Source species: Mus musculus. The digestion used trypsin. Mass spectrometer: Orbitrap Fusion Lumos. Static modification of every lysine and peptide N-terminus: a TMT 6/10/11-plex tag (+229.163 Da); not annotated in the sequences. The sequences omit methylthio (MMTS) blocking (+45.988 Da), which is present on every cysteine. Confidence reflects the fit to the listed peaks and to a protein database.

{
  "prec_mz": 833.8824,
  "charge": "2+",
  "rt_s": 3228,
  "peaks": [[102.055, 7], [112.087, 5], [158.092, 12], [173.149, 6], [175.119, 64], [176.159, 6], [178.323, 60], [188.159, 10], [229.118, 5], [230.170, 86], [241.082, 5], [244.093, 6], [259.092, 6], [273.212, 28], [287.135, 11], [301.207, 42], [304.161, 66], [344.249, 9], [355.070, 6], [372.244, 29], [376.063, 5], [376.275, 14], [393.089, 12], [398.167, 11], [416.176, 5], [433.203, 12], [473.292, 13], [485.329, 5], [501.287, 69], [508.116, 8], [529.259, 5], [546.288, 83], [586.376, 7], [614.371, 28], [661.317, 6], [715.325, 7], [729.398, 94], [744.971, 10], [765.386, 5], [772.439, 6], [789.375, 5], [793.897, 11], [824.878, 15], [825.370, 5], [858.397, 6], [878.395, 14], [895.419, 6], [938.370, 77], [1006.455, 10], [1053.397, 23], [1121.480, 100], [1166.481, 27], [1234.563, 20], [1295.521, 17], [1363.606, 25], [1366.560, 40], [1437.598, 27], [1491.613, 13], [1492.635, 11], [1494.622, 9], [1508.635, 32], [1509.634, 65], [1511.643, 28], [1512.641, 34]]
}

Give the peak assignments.
Imm-E (102.055), Imm-R-NH3 (112.087), y1-NH3 (158.092), y1 (175.119), ID internal (229.118), intact tag (230.170), EE-H2O internal (241.082), QD internal (244.093), EE internal (259.092), a1 (273.212), y2-NH3 (287.135), b1 (301.207), y2 (304.161), a2 (344.249), b2 (372.244), DCQ internal (393.089), y3-NH3 (416.176), y3 (433.203), a3 (473.292), b3 (501.287), DCQD internal (508.116), y4-NH3 (529.259), y4 (546.288), a4 (586.376), b4 (614.371), y5 (661.317), b5 (729.398), y6 (789.375), precursor-H2O 2+ (824.878), precursor-NH3 2+ (825.370), b6 (878.395), y7 (938.370), b7 (1006.455), y8 (1053.397), b8 (1121.480), y9 (1166.481), b9 (1234.563), y10 (1295.521), b10 (1363.606), y11 (1366.560)

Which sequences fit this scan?
AAEIDCQDIEER, 99%

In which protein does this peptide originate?
Spectrin beta chain, erythrocytic (Sptb, P15508), residues 1539 to 1550.

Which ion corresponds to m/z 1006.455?
m/z 1006.455 is labelled b7, which refers to the first 7 residues (AAEIDCQ), charge 1+.

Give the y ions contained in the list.
y1, y2, y3, y4, y5, y6, y7, y8, y9, y10 and y11.

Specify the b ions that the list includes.
b1, b2, b3, b4, b5, b6, b7, b8, b9 and b10.